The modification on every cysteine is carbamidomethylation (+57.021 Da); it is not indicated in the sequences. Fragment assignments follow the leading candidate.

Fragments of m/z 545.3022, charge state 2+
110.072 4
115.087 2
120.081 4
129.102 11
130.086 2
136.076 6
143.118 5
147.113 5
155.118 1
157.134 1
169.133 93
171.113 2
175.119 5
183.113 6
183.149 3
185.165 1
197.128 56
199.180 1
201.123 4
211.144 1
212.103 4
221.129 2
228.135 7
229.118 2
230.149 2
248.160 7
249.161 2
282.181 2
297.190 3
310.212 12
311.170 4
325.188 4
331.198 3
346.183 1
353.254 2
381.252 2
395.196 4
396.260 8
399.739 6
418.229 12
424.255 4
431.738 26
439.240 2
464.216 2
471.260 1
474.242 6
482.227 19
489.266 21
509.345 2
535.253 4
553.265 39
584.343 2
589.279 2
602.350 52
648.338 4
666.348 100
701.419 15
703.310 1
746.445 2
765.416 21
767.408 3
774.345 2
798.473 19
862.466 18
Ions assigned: 147.113 (y1), 248.160 (y2), 395.196 (y3), 482.227 (y4), 553.265 (y5), 666.348 (y6), 765.416 (y7), 862.466 (y8), 431.738 (y8^2), 228.135 (b3), 325.188 (b4), 424.255 (b5), 129.102 (y1-H2O), 130.086 (y1-NH3), 230.149 (y2-H2O), 331.198 (y3-CH4SO), 418.229 (y4-CH4SO), 464.216 (y4-H2O), 489.266 (y5-CH4SO), 535.253 (y5-H2O), 602.350 (y6-CH4SO), 648.338 (y6-H2O), 701.419 (y7-CH4SO), 798.473 (y8-CH4SO), 399.739 (y8-CH4SO^2), 297.190 (a4), 396.260 (a5), 310.212 (internal LPV), 381.252 (internal PVLA)
Match: GGLPVLASM[Oxidation]TK
Estimated confidence: secure
Modified residues: oxidation on M9; Molecular formula: C47H84N12O15S; Calculated mass: 1088.5900 Da; Precursor mass error: -0.1 ppm; Species: Homo sapiens

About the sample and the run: Sample species: Homo sapiens. The fragmentation method was HCD.